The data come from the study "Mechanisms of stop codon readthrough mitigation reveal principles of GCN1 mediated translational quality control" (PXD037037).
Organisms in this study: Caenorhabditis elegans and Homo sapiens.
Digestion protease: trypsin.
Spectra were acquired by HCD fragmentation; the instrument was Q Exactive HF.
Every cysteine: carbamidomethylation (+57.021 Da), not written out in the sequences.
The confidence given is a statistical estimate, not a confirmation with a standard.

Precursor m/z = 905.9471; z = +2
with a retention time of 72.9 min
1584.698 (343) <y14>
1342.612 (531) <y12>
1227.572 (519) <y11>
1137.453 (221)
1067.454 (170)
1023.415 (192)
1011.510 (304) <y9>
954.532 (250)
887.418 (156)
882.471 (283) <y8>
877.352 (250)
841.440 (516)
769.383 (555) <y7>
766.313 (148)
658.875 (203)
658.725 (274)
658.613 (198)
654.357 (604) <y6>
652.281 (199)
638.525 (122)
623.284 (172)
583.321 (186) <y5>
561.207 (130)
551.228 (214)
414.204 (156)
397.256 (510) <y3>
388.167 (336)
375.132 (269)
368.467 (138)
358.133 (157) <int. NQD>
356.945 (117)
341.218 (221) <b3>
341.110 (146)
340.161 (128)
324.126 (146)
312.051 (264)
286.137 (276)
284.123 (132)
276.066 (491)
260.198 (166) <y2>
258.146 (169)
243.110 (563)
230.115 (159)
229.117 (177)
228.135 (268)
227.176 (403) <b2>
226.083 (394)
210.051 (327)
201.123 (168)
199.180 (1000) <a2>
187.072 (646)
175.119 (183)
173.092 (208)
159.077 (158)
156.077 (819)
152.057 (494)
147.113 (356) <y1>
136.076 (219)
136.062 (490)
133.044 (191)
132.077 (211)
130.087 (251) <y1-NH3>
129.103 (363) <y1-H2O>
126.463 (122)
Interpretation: LINQDSEELDAGEHLK
Probability correct: 99%
Modifications: none; Formula: C76H123N21O30; Mass error: +2.9 ppm; Explained intensity: 36%; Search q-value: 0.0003; Protein's organism: Caenorhabditis elegans; Neutral mass: 1809.880 Da